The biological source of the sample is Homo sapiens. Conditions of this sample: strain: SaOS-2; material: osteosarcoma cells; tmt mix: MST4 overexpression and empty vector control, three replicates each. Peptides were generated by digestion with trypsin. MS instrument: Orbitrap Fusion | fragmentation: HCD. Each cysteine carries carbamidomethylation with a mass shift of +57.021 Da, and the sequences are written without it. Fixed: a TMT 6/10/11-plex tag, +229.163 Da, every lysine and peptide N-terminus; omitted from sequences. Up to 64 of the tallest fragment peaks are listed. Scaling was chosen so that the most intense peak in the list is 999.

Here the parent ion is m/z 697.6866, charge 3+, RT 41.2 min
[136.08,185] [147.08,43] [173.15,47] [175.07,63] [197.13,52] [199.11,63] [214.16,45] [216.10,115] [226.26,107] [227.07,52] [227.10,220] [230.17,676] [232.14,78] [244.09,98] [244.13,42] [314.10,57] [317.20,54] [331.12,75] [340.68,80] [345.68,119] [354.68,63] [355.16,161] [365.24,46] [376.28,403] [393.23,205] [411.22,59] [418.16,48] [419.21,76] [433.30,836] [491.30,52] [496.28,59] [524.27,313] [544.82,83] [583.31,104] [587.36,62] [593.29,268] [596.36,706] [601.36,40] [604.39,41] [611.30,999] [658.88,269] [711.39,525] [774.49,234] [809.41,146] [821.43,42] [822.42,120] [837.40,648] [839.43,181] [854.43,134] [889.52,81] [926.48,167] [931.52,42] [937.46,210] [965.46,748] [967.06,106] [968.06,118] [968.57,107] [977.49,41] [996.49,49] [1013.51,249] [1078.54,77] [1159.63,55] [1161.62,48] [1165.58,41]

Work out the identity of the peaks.
| m/z | ion |
|---|---|
| 136.08 | imm Y |
| 147.08 | internal-SS-CO |
| 175.07 | internal-SS |
| 199.11 | internal-PE-CO |
| 216.10 | internal-SQ |
| 227.10 | internal-PE |
| 230.17 | intact tag |
| 244.09 | internal-QD |
| 331.12 | internal-SQD |
| 355.16 | internal-PEQ |
| 365.24 | a1 |
| 376.28 | y1 |
| 393.23 | b1 |
| 411.22 | y5-H2O^2 |
| 418.16 | internal-SSQD |
| 433.30 | y2 |
| 496.28 | a2 |
| 524.27 | b2 |
| 583.31 | a3 |
| 593.29 | b3-H2O |
| 596.36 | y3 |
| 611.30 | b3 |
| 711.39 | y4 |
| 809.41 | a5 |
| 821.43 | y5-H2O |
| 822.42 | y5-NH3 |
| 837.40 | b5 |
| 926.48 | y6 |
| 937.46 | a6 |
| 965.46 | b6 |
| 996.49 | y7-NH3 |
| 1013.51 | y7 |
| 1078.54 | b7 |
| 1165.58 | b8 |

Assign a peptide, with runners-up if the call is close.
YMSPEQISSQDYGK (99%)

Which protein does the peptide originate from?
Interferon-induced, double-stranded RNA-activated protein kinase (EIF2AK2, P19525), residues 454 to 467.

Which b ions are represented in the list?
b1, b2, b3, b5, b6, b7 and b8.